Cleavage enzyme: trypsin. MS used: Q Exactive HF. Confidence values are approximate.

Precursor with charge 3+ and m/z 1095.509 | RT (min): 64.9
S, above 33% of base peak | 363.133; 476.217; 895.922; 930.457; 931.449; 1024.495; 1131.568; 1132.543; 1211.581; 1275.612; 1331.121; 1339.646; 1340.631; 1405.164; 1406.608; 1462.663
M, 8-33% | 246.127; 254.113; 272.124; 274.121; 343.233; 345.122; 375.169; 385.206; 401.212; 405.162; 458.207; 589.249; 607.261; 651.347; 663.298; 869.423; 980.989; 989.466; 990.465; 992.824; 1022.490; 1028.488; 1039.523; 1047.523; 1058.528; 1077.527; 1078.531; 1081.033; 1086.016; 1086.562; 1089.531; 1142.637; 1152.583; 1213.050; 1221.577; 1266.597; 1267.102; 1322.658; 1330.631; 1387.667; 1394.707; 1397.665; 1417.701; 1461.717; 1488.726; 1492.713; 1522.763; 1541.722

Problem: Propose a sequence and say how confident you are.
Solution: TTC[Carbamidomethyl]LMQQC[Carbamidomethyl]TLSVAGC[Carbamidomethyl]RPVYQPGIC[Carbamidomethyl]C[Carbamidomethyl]PVK
Certainty: 0.99
Alternatives: none in contention

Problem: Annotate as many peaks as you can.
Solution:
1211.581,y21++
1405.164,y24++
1339.646,y23++
1275.612,y22++
931.449,y16++
1024.495,y18++
1131.568,y20++
930.457,y8
1406.608,b12-NH3
1331.121,y23-NH3++
476.217,b4
1462.663,b25-H2O++
895.922,y15++
363.133,b3
1461.717,y25++
345.122,b3-H2O
1267.102,y22-NH3++
343.233,y3
274.121,internal C[Carbamidomethyl]L
980.989,y17++
1081.033,y19++
246.127,internal C[Carbamidomethyl]L-CO
663.298,y5
1417.701,y12
458.207,b4-H2O
607.261,b5
1221.577,y10
1058.528,y9
405.162,internal C[Carbamidomethyl]LM
1541.722,y26++
589.249,b5-H2O
375.169,internal TC[Carbamidomethyl]L
1330.631,y23-H2O++
1266.597,y22-H2O++

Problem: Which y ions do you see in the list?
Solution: y3, y5, y8, y9, y10, y12, y15, y16, y17, y18, y19, y20, y21, y22, y23, y24, y25 and y26.

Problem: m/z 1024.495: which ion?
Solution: At m/z 1024.495: y18++, corresponding to the last 18 residues (SVAGCRPVYQPGICCPVK), charge 2+.

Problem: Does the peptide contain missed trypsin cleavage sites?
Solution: Missed sites: 0.

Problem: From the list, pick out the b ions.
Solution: b3, b4 and b5.